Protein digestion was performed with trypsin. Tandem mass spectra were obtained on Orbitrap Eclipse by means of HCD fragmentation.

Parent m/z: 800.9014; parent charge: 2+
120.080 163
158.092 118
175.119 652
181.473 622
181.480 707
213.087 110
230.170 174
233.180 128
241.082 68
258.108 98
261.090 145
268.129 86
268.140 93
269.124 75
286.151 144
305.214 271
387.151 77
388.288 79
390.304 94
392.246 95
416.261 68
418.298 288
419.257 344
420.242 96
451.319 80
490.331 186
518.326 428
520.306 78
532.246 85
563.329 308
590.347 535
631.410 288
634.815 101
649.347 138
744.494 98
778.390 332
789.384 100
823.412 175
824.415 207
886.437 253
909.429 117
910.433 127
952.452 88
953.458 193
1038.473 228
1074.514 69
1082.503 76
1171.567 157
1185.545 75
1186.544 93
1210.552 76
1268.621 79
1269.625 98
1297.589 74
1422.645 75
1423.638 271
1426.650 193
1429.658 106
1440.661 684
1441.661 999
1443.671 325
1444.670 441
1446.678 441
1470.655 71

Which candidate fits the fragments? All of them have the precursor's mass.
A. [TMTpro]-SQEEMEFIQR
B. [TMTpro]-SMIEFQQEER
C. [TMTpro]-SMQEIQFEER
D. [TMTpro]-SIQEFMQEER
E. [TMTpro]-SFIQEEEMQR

Candidate A, [TMTpro]-SQEEMEFIQR. b and y ions that find a matching peak: 12 for A, 2 for B, 2 for C, 2 for D and 2 for E.

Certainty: 99%
Identified fragments: 120.080: imm(F); 158.092: y1-NH3; 175.119: y1; 286.151: y2-NH3; 305.214: tag ion; 387.151: int. QEE; 392.246: b1; 416.261: y3; 520.306: b2; 532.246: y8-H2O^2; 563.329: y4; 649.347: b3; 778.390: b4; 823.412: y6; 909.429: b5; 910.433: b5 13C; 952.452: y7; 1038.473: b6; 1185.545: b7; 1186.544: b7 13C